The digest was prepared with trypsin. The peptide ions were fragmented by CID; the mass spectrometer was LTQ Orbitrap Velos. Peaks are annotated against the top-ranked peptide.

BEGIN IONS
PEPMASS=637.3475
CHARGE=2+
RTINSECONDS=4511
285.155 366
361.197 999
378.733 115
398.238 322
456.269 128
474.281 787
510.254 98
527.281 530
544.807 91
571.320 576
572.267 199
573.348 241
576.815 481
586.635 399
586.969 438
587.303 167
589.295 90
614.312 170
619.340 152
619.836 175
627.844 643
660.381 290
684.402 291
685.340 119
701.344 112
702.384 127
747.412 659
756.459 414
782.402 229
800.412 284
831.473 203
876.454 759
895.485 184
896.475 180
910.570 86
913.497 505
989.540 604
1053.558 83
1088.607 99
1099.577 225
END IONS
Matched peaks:
* 361.197 = y2
* 474.281 = y3
* 876.454 = y7
* 747.412 = y6
* 989.540 = y8
* 527.281 = b5
* 913.497 = b9
* 285.155 = b3
* 398.238 = b4
* 660.381 = y5
* 800.412 = b8
* 573.348 = y4
* 782.402 = b8-H2O
* 1099.577 = b10
* 895.485 = b9-H2O
* 896.475 = b9-NH3
* 614.312 = b6
* 456.269 = y3-H2O
* 701.344 = b7
* 1088.607 = y9
* 510.254 = b5-NH3
* 544.807 = y9++
Rank 1: ANVLESSVLWR (confident, 99%)
Modifications: none
Molecular formula: C57H92N16O17
Calculated monoisotopic mass: 1272.6826 Da
Mass error: -1.7 ppm
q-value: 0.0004
Precursor neutral mass: 1272.680 Da
Order taken from the database: A1-N2